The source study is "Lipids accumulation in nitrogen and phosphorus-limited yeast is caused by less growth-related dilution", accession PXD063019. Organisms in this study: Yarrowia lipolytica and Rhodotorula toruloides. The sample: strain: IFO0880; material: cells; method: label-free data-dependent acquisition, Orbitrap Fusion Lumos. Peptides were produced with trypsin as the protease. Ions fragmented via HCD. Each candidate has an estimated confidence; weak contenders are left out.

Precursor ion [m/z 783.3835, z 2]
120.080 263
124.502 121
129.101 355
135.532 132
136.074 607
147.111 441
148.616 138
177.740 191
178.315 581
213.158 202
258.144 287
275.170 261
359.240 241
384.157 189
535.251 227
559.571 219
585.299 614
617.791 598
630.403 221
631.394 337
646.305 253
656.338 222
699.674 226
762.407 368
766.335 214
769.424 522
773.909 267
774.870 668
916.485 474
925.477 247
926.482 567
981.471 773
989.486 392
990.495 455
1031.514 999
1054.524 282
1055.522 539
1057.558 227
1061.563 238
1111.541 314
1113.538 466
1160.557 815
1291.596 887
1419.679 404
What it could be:
1. RLEADALFDEMQK [99%]
Calculated mass: 1564.7555 Da; Mass error: -2.0 ppm; Observed mass: 1564.752 Da
Matched peaks:
- F immonium, 120.080
- y(1)-18, 129.101
- y(1), 147.111
- y(2)-17, 258.144
- y(2), 275.170
- y(4), 535.251
- b(5), 585.299
- b(11)^2, 646.305
- b(6), 656.338
- b(7), 769.424
- p-17^2, 774.870
- b(8), 916.485
- y(8), 981.471
- b(9), 1031.514
- b(10), 1160.557
- b(11), 1291.596
- b(12), 1419.679
Further peaks fit a co-eluting peptide: YRVETLYEGPM[Oxidation]DDESAIAIR [z=3] - y(3) 359.240, b(7) 925.477, y(9) 989.486, b(8) 1054.524, b(9) 1111.541